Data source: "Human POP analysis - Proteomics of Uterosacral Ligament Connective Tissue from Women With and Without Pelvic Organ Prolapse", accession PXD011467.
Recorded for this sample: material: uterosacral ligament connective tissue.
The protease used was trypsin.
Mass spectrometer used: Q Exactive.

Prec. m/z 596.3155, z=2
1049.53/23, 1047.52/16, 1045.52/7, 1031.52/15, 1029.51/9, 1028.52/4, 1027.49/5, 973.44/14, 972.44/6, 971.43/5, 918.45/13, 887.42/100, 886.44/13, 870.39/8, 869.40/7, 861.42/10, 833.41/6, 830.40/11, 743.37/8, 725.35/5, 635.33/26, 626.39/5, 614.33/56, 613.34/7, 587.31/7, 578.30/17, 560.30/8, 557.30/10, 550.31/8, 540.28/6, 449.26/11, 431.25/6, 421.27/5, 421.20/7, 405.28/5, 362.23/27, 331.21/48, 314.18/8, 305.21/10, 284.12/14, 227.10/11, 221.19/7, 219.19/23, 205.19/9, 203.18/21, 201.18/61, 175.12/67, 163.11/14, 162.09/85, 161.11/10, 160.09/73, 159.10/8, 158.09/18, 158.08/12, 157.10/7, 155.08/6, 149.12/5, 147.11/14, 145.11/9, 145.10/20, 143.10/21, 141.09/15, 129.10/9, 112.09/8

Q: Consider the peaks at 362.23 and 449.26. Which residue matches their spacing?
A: The two peaks differ by 87.03; this matches serine (S), residue mass 87.03.

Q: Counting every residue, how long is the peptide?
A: Residues: 9.

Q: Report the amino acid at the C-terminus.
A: That is arginine (R).

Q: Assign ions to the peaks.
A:
175.12: y1 +R
331.21: y3 +GV
557.30: y5 +PQ(deam)
614.33: y6 +G
743.37: y7 +E
830.40: y8 +S
362.23: b1 +(itraq8)-G
449.26: b2 +S
578.30: b3 +E
635.33: b4 +G
861.42: b6 +PQ(deam)
918.45: b7 +G
158.09: y1-NH3
314.18: y3-NH3
540.28: y5-NH3
725.35: y7-H2O
431.25: b2-H2O
560.30: b3-H2O
421.27: a2
550.31: a3
587.31: parent-H2O^2
284.12: internal-EGP
112.09: immonium R-NH3

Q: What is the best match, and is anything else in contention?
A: (itraq8)-GSEGPQ(deam)GVR
Estimated confidence: 0.98

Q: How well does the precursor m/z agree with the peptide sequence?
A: Since the calculated m/z is 596.3172, the error works out to -2.8 ppm.

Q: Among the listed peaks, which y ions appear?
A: y1, y3, y5, y6, y7 and y8.